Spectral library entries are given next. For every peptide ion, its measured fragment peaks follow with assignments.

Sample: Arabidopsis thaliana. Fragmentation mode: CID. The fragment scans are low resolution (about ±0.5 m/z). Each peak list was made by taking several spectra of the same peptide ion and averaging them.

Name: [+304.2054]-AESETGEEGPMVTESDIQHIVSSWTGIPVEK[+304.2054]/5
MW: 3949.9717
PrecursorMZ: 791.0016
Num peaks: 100
388.80 32 y4++
418.37 9
451.33 10 y1
484.28 96
485.35 22
504.63 6
505.32 7 b2
517.43 6
569.34 8
580.37 8 y2
597.70 10
600.14 7
617.33 6
622.02 6
669.25 8
704.75 8
711.98 6
717.56 8
721.45 5 b4
723.87 13
734.18 22 y17+++
747.50 5
753.62 6
754.92 6
756.65 14
757.59 14
759.34 7
760.77 7
761.63 9
764.42 6
768.28 6
769.61 7
774.69 11
775.73 10
776.61 47 y4
777.66 24 y4 iso1
778.87 6
802.46 6
811.11 5
815.38 12
818.90 8
827.54 9
832.79 6
839.63 6
841.80 9
842.68 13
843.48 10
848.85 16
867.60 8
871.79 8
878.30 6
885.86 6
894.50 7
896.54 7
900.71 8
902.37 21
903.45 12
919.91 27 b15++ or y22+++
926.27 6
933.11 6
933.95 15
934.63 28
935.74 6
938.98 28 y23+++
942.97 88 y14++
943.82 100
952.61 11
956.79 7
963.34 8
976.03 14
977.14 10
982.01 12 y24+++
987.57 6
991.76 13
1002.71 11
1007.58 6
1009.47 9
1010.26 10
1015.60 14
1019.94 7
1021.86 8
1032.79 8
1039.44 15
1040.48 8
1044.05 9 y26+++
1047.42 7
1053.42 14
1059.37 31
1074.64 7
1076.25 9
1084.86 8
1097.85 7
1099.87 7
1137.55 6 b8
1198.70 8
1203.15 5
1272.61 7 b21++
1273.32 6
1329.84 8
1330.71 6
Match probability: 99%

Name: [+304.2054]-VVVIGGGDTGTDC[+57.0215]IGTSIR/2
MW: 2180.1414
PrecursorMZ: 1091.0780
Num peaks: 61
404.33 38 b1
503.50 38 b2
533.37 9 y5
576.48 5
602.44 58 b3
688.47 9
715.54 45 b4
759.55 2
772.65 17 b5
775.28 44
776.34 17
837.46 7
886.57 5 b7
888.51 11
921.51 8 y8
949.61 14
997.57 5
1001.61 56 b8
1002.60 21 b8 iso1
1030.55 17
1073.56 14
1162.70 6 y11-H2O
1180.57 96 y11
1181.65 45 y11 iso1
1182.67 10
1230.62 12
1292.74 9
1343.80 14
1344.84 12
1375.71 34 b12
1404.84 24
1405.89 14
1411.79 4
1449.85 7
1466.73 100 y15
1467.68 53 y15 iso1
1468.87 13
1492.85 7
1497.99 9
1530.89 14
1532.87 3
1535.82 5 b13
1536.90 2 b13 iso1
1562.91 5
1581.86 15
1612.74 2
1648.91 8 b14
1649.89 6 b14 iso1
1660.88 6 y17-H2O
1678.87 34 y17
1679.87 26 y17 iso1
1720.99 4
1746.88 4
1760.12 7
1778.05 54 y18
1780.11 14
1876.12 6 b17-H2O
1877.14 25
1878.14 17
1879.16 7
1964.38 4
Match probability: 99%

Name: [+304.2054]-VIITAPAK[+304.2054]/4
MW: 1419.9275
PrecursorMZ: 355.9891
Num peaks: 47
153.18 2
177.12 1
201.28 1
207.09 2
226.07 2
230.91 2
259.20 1
264.51 7
296.28 1
301.01 1
302.27 11
305.18 1
310.25 100 y3++
315.60 10
316.32 2
324.33 2
334.02 3
339.89 9
345.85 13 y4++
347.01 3
366.28 5 b4++
366.99 2
379.15 1
392.63 39 b5-H2O++
393.30 12
394.29 2
395.42 7
396.36 24 y5++
401.65 15 b5++
402.35 4
404.42 10 b1
405.31 2 b1 iso1
451.41 3 y1
452.87 9 y6++
476.83 2
485.61 3
500.65 2
505.21 2
509.64 2 y7++
516.79 2
517.46 13 b2
518.59 2 b2 iso1
550.17 4
619.39 2
630.07 2
630.67 3 b3
713.63 1
Match probability: 99%